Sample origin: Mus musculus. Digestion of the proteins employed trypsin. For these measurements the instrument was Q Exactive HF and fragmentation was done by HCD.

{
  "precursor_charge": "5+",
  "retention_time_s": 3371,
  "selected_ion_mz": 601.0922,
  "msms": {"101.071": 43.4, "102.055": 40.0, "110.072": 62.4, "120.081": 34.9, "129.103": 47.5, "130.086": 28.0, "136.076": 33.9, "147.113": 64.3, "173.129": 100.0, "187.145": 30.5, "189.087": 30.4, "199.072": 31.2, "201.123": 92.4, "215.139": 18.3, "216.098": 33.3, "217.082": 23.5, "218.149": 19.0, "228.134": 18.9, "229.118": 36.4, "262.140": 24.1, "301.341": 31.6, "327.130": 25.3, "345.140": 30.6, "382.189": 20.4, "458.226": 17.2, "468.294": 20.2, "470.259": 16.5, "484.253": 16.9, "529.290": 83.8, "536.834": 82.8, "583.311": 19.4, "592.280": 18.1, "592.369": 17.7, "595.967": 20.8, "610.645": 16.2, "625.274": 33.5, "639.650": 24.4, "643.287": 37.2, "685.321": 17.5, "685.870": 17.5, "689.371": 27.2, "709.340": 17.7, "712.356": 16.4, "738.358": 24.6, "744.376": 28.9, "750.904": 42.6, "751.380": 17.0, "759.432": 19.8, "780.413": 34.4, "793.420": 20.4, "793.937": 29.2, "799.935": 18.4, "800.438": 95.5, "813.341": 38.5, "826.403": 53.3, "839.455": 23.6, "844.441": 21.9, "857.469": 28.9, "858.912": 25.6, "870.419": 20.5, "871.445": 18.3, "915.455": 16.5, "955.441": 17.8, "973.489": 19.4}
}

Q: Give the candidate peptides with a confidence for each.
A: {"LMHSSSLNNTSISRFGVNTENEDHLAK": "very strong, 99%"}

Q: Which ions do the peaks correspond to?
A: {"102.06": "imm E", "110.07": "imm H", "120.08": "imm F", "129.10": "y1-H2O+", "130.09": "y1-NH3+", "147.11": "y1+", "201.12": "y2-NH3+", "218.15": "y2+", "327.13": "int NTE-H2O", "345.14": "int NTE", "382.19": "b3+", "468.29": "y4+", "583.31": "y5+", "610.65": "y16+++", "625.27": "b6-H2O+", "639.65": "y17+++", "643.29": "b6+", "712.36": "y6+", "738.36": "b7-H2O+", "826.40": "y7+", "858.91": "y15++", "870.42": "b8+", "915.46": "y16++", "955.44": "y8+", "973.49": "b18++"}

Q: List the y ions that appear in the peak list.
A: y1, y2, y4, y5, y6, y7, y8, y15, y16 and y17.

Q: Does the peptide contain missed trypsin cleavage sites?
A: Missed after R14; count 1.